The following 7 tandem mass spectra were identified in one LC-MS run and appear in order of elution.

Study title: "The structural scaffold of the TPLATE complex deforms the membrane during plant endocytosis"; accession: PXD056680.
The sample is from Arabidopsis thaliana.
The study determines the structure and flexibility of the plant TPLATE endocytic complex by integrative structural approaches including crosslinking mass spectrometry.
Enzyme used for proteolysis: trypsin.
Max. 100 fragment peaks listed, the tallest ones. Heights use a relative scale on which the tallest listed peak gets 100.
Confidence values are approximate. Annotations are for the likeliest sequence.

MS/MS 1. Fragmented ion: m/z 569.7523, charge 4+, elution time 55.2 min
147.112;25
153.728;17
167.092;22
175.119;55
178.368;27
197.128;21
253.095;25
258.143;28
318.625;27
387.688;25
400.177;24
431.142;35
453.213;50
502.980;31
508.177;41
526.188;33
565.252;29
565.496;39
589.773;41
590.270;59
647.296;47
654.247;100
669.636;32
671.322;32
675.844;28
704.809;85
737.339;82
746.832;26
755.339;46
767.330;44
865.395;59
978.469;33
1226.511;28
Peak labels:
- 175.119: y1
- 453.213: y3
- 590.270: y4
- 737.339: y5
- 865.395: y6
- 978.469: y7
- 589.773: y9++
- 647.296: y10++
- 704.809: y11++
- 755.339: y12++
- 253.095: b2
- 526.188: b5
- 654.247: b6
- 767.330: b7
- 746.832: y12-NH3++
- 508.177: b5-H2O
- 318.625: b6-H2O++
- 565.252: parent-H2O++++
- 565.496: parent-NH3++++
- 431.142: DDEA internal
Candidate: DHDGTQLTDDEALQFHYDR
How sure: near certain, 99%

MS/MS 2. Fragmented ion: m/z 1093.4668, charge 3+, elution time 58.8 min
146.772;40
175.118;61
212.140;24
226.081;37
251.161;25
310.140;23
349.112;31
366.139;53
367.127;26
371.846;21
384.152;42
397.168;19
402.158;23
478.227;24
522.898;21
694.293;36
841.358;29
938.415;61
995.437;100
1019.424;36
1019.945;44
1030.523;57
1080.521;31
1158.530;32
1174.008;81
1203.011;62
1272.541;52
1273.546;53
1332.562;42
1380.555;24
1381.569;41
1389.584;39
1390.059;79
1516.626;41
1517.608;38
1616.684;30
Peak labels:
- 175.118: y1
- 478.227: y4
- 694.293: y6
- 841.358: y7
- 938.415: y8
- 995.437: y9
- 1272.541: y11
- 1516.626: y13
- 1019.424: y18++
- 1174.008: y21++
- 1389.584: y26++
- 402.158: b4
- 1380.555: y26-H2O++
- 226.081: b2-H2O
- 384.152: b4-H2O
- 310.140: PPD internal
- 397.168: PPDS internal
- 1273.546: y11 M+1
Candidate: ENGTVDDGSGPPDSPTHVEDNYGPFSETSDR
How sure: very likely, 90%

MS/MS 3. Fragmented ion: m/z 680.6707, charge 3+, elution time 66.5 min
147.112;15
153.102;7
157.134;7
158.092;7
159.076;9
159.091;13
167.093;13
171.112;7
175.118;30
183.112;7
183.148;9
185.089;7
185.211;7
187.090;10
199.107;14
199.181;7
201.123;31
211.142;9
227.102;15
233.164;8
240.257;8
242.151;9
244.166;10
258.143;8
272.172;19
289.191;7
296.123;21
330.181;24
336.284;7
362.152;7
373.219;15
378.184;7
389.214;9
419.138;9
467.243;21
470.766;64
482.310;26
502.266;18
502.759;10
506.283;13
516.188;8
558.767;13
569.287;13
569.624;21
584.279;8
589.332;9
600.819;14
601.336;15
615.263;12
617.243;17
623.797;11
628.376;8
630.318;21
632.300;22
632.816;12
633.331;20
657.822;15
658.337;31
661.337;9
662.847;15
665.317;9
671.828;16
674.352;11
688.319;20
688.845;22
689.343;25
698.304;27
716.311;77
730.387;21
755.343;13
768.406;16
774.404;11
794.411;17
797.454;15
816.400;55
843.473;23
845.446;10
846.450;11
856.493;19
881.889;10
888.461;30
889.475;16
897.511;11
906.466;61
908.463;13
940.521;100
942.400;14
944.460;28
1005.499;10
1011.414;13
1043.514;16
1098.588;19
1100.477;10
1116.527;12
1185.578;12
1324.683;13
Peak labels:
- 147.112: y1
- 601.336: y5
- 730.387: y6
- 843.473: y7
- 940.521: y8
- 470.766: y8++
- 506.283: y9++
- 1098.588: y10
- 1324.683: y12
- 662.847: y12++
- 199.107: b2
- 617.243: b6
- 716.311: b7
- 942.400: b9
- 1100.477: b11
- 698.304: b7-H2O
- 1011.414: b10-H2O
- 881.889: b17-H2O++
- 171.112: a2
- 258.143: a3
- 419.138: STDD internal
- 516.188: PSTDD internal
- 615.263: PSTDDV internal
Candidate: TPSTDDVPESAPLEGHFLK
How sure: near certain, 99%

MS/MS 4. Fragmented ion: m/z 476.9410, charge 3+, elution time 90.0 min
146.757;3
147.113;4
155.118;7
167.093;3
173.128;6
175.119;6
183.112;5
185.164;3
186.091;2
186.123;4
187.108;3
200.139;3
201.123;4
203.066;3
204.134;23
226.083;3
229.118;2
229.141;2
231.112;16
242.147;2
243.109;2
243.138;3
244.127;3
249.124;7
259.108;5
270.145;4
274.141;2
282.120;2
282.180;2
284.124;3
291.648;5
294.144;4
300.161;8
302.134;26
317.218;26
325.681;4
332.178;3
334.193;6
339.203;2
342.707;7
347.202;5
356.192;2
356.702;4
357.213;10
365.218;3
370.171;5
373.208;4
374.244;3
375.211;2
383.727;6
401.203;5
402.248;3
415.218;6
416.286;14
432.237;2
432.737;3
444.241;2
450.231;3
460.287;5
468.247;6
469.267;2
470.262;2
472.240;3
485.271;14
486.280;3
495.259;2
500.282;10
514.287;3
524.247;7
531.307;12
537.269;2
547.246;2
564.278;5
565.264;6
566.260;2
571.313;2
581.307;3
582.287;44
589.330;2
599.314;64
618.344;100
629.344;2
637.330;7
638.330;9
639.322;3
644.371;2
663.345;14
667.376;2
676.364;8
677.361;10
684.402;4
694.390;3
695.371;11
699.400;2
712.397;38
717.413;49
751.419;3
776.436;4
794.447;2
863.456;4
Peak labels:
- 147.113: y1
- 204.134: y2
- 317.218: y3
- 416.286: y4
- 618.344: y6
- 717.413: y7
- 244.127: b2
- 357.213: b3
- 485.271: b4
- 243.138: b4++
- 599.314: b5
- 300.161: b5++
- 712.397: b6
- 356.702: b6++
- 186.123: y2-H2O
- 187.108: y2-NH3
- 514.287: y5-NH3
- 699.400: y7-H2O
- 339.203: b3-H2O
- 468.247: b4-NH3
- 581.307: b5-H2O
- 582.287: b5-NH3
- 291.648: b5-NH3++
- 694.390: b6-H2O
- 695.371: b6-NH3
- 794.447: b7-NH3
- 684.402: a6
- 201.123: DL-CO internal
- 203.066: SD internal
- 229.118: DL internal
- 242.147: LQ internal
- 243.109: QN internal
- 284.124: VSD-H2O internal
- 302.134: VSD internal
- 356.192: LQN internal
- 401.203: VSDV internal
- 415.218: LVSD internal
Candidate: KDLQNLVSDVLGK
How sure: near certain, 99%

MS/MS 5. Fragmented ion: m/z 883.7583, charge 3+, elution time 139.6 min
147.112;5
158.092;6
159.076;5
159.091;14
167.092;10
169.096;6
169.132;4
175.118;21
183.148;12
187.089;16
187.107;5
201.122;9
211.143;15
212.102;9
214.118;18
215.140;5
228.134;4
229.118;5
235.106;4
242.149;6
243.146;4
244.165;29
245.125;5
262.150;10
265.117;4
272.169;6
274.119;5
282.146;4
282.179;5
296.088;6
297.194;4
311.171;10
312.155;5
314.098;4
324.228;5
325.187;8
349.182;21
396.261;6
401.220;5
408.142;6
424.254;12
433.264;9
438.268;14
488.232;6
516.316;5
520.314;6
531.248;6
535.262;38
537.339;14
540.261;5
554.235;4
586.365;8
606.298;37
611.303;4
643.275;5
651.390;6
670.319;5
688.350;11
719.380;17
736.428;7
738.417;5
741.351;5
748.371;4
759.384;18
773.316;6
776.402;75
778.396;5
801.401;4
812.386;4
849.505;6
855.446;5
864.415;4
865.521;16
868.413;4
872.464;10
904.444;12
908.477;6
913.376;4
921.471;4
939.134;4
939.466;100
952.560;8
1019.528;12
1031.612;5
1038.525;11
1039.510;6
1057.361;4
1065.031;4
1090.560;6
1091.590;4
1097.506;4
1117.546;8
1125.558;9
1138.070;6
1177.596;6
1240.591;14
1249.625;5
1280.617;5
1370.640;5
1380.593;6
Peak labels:
- 175.118: y1
- 262.150: y2
- 349.182: y3
- 535.262: y4
- 606.298: y5
- 719.380: y6
- 776.402: y7
- 939.466: y8
- 1038.525: y9
- 1125.558: y10
- 1240.591: y11
- 214.118: b2
- 311.171: b3
- 424.254: b4
- 537.339: b5
- 738.417: b7
- 1117.546: b10
- 1280.617: b11
- 158.092: y1-NH3
- 245.125: y2-NH3
- 759.384: y7-NH3
- 520.314: b5-NH3
- 396.261: a4
- 169.096: SV-H2O internal
- 183.148: PL-CO internal
- 187.107: SV internal
- 211.143: PL internal
- 212.102: NP internal
- 228.134: LN internal
- 242.149: GLA internal
- 265.117: YT internal
- 274.119: WS internal
- 324.228: PLL internal
- 325.187: NPL internal
- 408.142: DYE internal
- 438.268: NPLL internal
- 159.091: imm. W
Candidate: VNPLLNSYTDYEDSVYGLAWSSR
How sure: near certain, 99%

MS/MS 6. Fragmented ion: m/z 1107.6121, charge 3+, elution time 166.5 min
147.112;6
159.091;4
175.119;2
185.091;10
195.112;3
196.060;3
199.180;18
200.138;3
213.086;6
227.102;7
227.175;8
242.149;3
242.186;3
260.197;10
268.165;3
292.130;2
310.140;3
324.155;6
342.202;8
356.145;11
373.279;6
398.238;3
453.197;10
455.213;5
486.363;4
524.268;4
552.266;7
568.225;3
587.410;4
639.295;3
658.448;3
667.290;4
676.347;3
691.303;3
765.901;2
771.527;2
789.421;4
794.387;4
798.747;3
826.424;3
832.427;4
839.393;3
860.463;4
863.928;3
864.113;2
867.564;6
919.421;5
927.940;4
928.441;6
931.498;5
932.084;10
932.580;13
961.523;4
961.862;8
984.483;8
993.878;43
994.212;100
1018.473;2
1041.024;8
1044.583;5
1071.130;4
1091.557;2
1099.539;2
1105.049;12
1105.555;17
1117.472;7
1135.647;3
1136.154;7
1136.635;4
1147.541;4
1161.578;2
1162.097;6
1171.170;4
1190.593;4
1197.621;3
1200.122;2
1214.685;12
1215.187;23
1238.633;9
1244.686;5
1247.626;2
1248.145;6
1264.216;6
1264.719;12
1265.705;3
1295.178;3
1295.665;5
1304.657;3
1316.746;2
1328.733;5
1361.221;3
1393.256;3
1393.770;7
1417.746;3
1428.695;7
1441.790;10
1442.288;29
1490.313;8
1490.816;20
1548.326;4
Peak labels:
- 147.112: y1
- 260.197: y2
- 373.279: y3
- 486.363: y4
- 587.410: y5
- 658.448: y6
- 771.527: y7
- 867.564: y15++
- 932.084: y16++
- 1071.130: y18++
- 1135.647: y19++
- 1171.170: y20++
- 1214.685: y21++
- 1264.216: y22++
- 1328.733: y23++
- 1393.256: y24++
- 1441.790: y25++
- 1490.313: y26++
- 993.878: y26+++
- 227.175: b2
- 342.202: b3
- 794.387: b7
- 242.186: y2-H2O
- 199.180: a2
- 310.140: DPP internal
- 324.155: PPE internal
- 356.145: PEE internal
- 453.197: PPEE internal
- 455.213: PEEV internal
- 552.266: PPEEV internal
- 639.295: PPEEVS internal
- 932.580: y16++ M+1
- 994.212: y26+++ M+1
- 1136.154: y19++ M+1
- 1215.187: y21++ M+1
- 1264.719: y22++ M+1
- 1442.288: y25++ M+1
- 1490.816: y26++ M+1
Candidate: LLDPPEEVSAEYDEPLRIELLQLATLLLK
How sure: near certain, 99%

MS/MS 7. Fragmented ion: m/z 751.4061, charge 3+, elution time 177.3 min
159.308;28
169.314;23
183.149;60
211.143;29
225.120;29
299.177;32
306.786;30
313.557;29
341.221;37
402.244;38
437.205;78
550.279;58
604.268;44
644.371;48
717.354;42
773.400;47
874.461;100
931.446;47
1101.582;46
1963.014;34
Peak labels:
- 604.268: y5
- 717.354: y6
- 931.446: y8
- 225.120: b2
- 437.205: b4
- 550.279: b5
Candidate: (pyro)-QLDPLIFLDALVDVLADENR
How sure: very likely, 90%